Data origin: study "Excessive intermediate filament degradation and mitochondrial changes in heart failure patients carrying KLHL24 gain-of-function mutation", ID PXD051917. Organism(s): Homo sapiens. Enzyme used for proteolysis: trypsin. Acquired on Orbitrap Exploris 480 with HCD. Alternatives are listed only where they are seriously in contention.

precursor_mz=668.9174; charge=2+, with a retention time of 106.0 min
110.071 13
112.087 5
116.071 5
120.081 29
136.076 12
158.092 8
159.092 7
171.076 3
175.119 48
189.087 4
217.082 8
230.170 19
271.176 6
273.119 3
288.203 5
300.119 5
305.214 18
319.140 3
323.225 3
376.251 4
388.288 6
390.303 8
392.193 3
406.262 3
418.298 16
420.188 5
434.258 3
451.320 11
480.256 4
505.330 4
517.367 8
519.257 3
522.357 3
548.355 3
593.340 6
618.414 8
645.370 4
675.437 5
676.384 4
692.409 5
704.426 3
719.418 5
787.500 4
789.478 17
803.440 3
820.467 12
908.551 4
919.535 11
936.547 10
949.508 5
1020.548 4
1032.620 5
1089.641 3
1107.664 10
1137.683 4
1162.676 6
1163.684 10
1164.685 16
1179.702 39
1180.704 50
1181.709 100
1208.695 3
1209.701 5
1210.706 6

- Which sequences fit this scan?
  (+304.21)-IVTGNFILR, 0.99

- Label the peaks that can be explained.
  imm(R-NH3) 112.09, imm(F) 120.08, y1-NH3 158.09, y1 175.12, y2-NH3 271.18, internal-TGN 273.12, y2 288.20, tag ion 305.21, internal-GNF 319.14, a1 390.30, b1 418.30, internal-TGNF 420.19, b2 517.37, y4 548.36, b3 618.41, y5-NH3 645.37, b4 675.44, y6 719.42, b5 789.48, y7-NH3 803.44, y7 820.47, a6 908.55, y8 919.54, b6 936.55

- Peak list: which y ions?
  y1, y2, y4, y6, y7 and y8.